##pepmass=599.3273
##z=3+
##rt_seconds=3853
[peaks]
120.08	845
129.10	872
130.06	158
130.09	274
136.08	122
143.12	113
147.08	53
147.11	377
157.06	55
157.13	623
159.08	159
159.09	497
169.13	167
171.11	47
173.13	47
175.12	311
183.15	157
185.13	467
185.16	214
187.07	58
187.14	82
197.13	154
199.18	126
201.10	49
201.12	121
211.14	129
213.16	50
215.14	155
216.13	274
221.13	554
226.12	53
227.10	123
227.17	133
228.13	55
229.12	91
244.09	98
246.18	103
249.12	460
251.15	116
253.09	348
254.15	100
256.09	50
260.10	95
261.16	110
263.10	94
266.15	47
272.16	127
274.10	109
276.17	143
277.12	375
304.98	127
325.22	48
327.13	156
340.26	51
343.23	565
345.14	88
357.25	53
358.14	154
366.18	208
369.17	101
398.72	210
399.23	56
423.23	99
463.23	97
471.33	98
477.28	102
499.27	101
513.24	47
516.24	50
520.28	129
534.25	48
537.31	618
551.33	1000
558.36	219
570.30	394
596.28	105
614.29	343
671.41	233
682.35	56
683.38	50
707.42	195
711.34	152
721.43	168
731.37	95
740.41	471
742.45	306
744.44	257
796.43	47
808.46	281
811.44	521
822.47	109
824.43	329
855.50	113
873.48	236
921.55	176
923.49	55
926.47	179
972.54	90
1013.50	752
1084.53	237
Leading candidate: TFLHDPLVEWSKPVK (confidence 99%)
Modifications: none
Elemental formula: C86H130N20O22
Error: -3.8 ppm
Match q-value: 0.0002
Source protein: Serine/threonine-protein kinase ATR (Atr, A0A1L1SSL9)
Species: Mus musculus
Peak annotations: 120.08 immonium F; 129.10 y1-H2O+; 130.09 y1-NH3+; 147.11 y1+; 159.09 immonium W; 221.13 a2+; 246.18 y2+; 249.12 b2+; 325.22 y3-H2O+; 343.23 y3+; 366.18 int(LHD); 463.23 int(LHDP); 471.33 y4+; 499.27 b4+; 513.24 int(FLHD); 558.36 y5+; 596.28 b5-H2O+; 614.29 b5+; 711.34 b6+; 744.44 y6+; 796.43 a7+; 824.43 b7+; 873.48 y7+; 923.49 b8+; 972.54 y8+
Probably co-isolated: LASDAGIFFTR (2+), giving 175.12 y1+; 185.13 b2+; 272.16 b3+; 276.17 y2+; 423.23 y3+; 570.30 y4+; 740.41 y6+; 811.44 y7+; 926.47 y8+; 1013.50 y9+; 1084.53 y10+

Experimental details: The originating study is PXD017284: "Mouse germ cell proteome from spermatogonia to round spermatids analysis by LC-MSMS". The sample material stems from Mus musculus. Sample details: material: male germ cells; fraction: fraction 4. The proteins had been digested by trypsin. Recorded with HCD fragmentation (instrument: Q Exactive HF).